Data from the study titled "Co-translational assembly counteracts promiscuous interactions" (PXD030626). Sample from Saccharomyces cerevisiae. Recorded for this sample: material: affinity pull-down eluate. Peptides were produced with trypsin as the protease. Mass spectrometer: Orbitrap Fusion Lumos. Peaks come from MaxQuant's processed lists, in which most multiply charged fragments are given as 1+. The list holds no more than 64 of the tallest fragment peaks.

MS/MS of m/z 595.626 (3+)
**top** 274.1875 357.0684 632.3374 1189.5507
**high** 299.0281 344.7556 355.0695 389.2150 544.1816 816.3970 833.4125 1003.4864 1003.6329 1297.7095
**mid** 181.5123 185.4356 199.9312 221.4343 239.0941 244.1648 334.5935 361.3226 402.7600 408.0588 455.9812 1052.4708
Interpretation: KVTSSTSSSSSNGSVDVR (tentative)
Ions assigned:
632.3374 → y6
274.1875 → y2
833.4125 → y8
389.2150 → y3
816.3970 → y8-17